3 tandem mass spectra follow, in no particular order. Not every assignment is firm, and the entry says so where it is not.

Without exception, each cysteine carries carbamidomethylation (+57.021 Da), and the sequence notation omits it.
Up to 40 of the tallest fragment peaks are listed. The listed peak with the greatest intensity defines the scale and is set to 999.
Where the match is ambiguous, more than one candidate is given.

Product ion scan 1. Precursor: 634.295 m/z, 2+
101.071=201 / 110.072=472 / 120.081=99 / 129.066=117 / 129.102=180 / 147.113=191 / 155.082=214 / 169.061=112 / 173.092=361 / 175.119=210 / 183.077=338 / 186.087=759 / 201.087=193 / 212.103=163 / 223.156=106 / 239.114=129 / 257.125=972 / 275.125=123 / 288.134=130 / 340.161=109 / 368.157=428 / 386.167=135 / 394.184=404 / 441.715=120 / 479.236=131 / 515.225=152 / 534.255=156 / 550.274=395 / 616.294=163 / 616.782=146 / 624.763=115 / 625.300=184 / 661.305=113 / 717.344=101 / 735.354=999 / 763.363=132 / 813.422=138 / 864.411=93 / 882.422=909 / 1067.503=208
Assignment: EAGQFGQGVHHT
Confidence: high, 99%
Formula: C54H78N18O18
Calculated monoisotopic mass: 1266.5741 Da
From protein: Suprabasin (SBSN, Q6UWP8)
Fragment ions: imm. Q 101.071 | imm. H 110.072 | imm. F 120.081 | internal AG 129.066 | a2 173.092 | b2-H2O 183.077 | internal GQ 186.087 | b2 201.087 | y2-H2O 239.114 | y2 257.125 | internal HH 275.125 | b4-H2O 368.157 | b4 386.167 | y3 394.184 | y8++ 441.715 | b5-H2O 515.225 | y10++ 534.255 | y5 550.274 | y6-NH3 661.305 | y7-H2O 717.344 | y7 735.354 | y8-H2O 864.411 | y8 882.422 | y10 1067.503

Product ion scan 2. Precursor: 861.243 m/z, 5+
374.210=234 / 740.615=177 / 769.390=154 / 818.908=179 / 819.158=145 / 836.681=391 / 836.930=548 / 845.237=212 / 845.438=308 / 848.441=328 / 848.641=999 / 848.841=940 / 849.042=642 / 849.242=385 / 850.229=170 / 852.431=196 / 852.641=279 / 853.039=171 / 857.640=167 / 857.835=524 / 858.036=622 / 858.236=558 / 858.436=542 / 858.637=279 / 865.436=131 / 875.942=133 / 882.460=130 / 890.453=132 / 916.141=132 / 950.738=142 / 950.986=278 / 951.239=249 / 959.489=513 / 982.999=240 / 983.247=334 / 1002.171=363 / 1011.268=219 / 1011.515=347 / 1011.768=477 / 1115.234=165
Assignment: M[Oxidation]LLEKDVNPGGKEETPGQRPAVTETHQLAELNEKKNER
Confidence: low, 60%
Fragment ions: b3 374.210 | b7 845.438 | p-CH4SO^5 848.441 | p-CH4SO^5 isotope 848.641 | p-CH4SO^5 2nd isotope 848.841 | p-CH4SO^5 3rd isotope 849.042 | p-H2O^5 857.640 | p-NH3^5 857.835 | p-NH3^5 isotope 858.036 | p-NH3^5 2nd isotope 858.236 | p-NH3^5 3rd isotope 858.436 | y23+++ 882.460 | y24+++ 916.141 | b8 959.489 | y26+++ 1002.171 | y17-NH3++ 1011.515 | y30+++ 1115.234

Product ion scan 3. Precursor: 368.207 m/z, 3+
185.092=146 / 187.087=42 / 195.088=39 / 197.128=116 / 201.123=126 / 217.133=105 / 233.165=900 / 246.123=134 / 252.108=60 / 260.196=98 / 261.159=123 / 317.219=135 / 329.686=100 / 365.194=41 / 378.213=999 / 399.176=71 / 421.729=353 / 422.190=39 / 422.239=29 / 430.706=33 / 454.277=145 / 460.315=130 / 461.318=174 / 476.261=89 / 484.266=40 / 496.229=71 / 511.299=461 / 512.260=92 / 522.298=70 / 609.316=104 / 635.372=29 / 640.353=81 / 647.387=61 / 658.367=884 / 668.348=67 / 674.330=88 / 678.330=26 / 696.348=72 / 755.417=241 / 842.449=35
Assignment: FISPFGHGLK
Confidence: high, 99%
Formula: C54H79N13O12
Calculated monoisotopic mass: 1101.5971 Da
From protein: Septin-2 (SEPTIN2, Q15019)
Fragment ions: internal SP 185.092 | internal GH 195.088 | internal IS 201.123 | a2 233.165 | internal GHG 252.108 | y2 260.196 | b2 261.159 | y3 317.219 | y6++ 329.686 | internal GHGL 365.194 | y7++ 378.213 | internal FGHG 399.176 | y8++ 421.729 | y4 454.277 | internal PFGHG 496.229 | y5 511.299 | internal PFGHGL 609.316 | y6 658.367 | y7 755.417 | y8 842.449

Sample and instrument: The sample derives from Homo sapiens. For these spectra the fragmentation method was HCD.